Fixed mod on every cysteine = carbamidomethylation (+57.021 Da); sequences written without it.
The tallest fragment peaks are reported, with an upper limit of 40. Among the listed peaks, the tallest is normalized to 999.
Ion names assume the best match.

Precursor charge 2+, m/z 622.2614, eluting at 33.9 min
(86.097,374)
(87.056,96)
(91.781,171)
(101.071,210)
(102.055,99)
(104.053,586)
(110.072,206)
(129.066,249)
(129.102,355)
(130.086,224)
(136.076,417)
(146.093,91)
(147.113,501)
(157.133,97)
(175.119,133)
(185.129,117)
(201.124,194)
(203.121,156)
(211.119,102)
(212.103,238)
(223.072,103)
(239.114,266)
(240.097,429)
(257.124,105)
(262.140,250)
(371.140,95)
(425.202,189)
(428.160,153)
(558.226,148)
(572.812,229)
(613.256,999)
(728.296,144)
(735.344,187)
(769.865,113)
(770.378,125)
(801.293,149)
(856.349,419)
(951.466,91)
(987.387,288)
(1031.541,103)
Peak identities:
| m/z | ion |
|---|---|
| 101.071 | a1 |
| 104.053 | imm(M) |
| 129.066 | internal GA |
| 129.102 | y1-H2O |
| 130.086 | y1-NH3 |
| 136.076 | imm(Y) |
| 147.113 | y1 |
| 239.114 | b2-H2O |
| 240.097 | b2-NH3 |
| 257.124 | b2 |
| 262.140 | y2 |
| 371.140 | b3-NH3 |
| 425.202 | y3 |
| 428.160 | b4-NH3 |
| 558.226 | y10^2 |
| 613.256 | y5 |
| 728.296 | y6 |
| 801.293 | b8-H2O |
| 856.349 | y8 |
| 987.387 | y9 |
Suggested sequence: QQMGADGMYDK (0.90)
PTMs: none; Molecular formula: C50H78N14O19S2; Backbone bonds with an ion: 8 of 10; Observed mass: 1242.508 Da

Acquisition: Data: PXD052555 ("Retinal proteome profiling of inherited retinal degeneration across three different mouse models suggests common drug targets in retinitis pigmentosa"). The sample was obtained from Mus musculus. Recorded for this sample: material: retina; genotype: Pde6b rd10 homozygous; health: retinitis pigmentosa model; time: postnatal day 38; setting: dark rearing to postnatal day 28, then cyclic light rearing for 9 days; sex: male. The proteins underwent trypsin digestion. Mass spectrometer: Q Exactive. Fragmentation method: HCD.